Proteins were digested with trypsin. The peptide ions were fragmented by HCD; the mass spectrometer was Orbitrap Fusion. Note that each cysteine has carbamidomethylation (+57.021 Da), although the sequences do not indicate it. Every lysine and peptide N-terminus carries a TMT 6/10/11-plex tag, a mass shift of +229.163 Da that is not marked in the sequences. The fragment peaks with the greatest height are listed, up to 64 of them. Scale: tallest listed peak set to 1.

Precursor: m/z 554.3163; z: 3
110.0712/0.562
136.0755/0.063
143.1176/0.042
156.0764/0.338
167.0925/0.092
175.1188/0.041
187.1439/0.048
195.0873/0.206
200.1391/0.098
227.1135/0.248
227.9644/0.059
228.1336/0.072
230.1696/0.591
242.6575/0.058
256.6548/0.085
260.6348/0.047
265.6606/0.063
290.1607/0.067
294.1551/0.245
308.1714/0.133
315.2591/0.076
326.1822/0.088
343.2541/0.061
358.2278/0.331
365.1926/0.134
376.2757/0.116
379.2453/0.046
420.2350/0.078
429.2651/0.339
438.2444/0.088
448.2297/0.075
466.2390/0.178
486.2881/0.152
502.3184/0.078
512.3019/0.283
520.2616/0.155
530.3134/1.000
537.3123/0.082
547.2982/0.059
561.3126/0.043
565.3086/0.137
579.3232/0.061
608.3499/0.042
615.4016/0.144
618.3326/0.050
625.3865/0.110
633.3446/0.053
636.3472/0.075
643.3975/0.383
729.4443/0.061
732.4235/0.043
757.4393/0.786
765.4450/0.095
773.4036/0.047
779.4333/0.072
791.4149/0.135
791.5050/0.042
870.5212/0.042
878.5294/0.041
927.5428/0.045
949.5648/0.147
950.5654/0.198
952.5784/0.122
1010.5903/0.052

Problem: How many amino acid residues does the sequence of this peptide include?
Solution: 14 residues long.

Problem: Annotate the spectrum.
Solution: b3 at 530.3134 | b5 at 757.4393 | intact tag at 230.1696 | immonium H at 110.0712 | b4 at 643.3975 | b2 at 429.2651 | y1 at 156.0764 | b1 at 358.2278 | b3-H2O at 512.3019 | y2 at 227.1135 | internal-GHV at 294.1551 | internal-GH at 195.0873 | y5 at 520.2616 | a4 at 615.4016 | y8 at 791.4149 | internal-GHVA at 365.1926 | y3-H2O at 308.1714 | b4-H2O at 625.3865 | internal-IN-CO at 200.1391 | internal-GH-CO at 167.0925 | y3 at 326.1822 | a3 at 502.3184 | internal-IN at 228.1336 | a5 at 729.4443 | y6 at 633.3446 | b8-H2O at 1010.5903 | y5++ at 260.6348 | y8-H2O at 773.4036 | b7 at 927.5428 | b6 at 870.5212

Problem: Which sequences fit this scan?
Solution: QATINIGTIGHVAH
Est. probability: 99%

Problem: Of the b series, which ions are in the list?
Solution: b1, b2, b3, b4, b5, b6 and b7.

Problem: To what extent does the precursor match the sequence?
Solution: Error in ppm: +0.7 (calculated m/z 554.3159).

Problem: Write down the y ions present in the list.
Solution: y1, y2, y3, y5, y6 and y8.